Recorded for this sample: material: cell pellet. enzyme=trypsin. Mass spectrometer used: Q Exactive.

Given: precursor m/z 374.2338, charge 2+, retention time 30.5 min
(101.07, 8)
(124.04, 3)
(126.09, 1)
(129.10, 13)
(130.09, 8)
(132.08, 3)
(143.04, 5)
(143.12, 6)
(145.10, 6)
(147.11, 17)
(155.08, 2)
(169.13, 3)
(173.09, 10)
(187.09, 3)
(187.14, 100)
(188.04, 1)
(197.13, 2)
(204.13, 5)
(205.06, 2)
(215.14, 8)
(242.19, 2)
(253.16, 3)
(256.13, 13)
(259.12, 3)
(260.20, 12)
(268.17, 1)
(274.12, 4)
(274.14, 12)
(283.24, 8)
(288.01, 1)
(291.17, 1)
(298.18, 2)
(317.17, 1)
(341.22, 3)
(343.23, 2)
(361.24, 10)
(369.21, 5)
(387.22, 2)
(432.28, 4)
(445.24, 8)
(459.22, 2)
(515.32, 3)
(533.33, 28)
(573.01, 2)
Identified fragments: y1-H2O = 129.10, y1-NH3 = 130.09, int(TA-CO) = 145.10, y1 = 147.11, int(TA-H2O) = 155.08, int(TA) = 173.09, a2 = 187.14, b2-H2O = 197.13, b2 = 215.14, y2-H2O = 242.19, int(TAT-H2O) = 256.13, y2 = 260.20, int(TAT) = 274.14, b3-H2O = 298.18, y3-H2O = 343.23, y3 = 361.24, b4-H2O = 369.21, b4 = 387.22, y4 = 432.28, y5-H2O = 515.32, y5 = 533.33
Peptide: TITATLK
Probability: 99%
Modified residues: none
Molecular formula: C33H62N8O11
Calculated monoisotopic mass: 746.4538 Da
Error: -1.0 ppm
Matched intensity: 77%
Cleavages seen: 5 of 6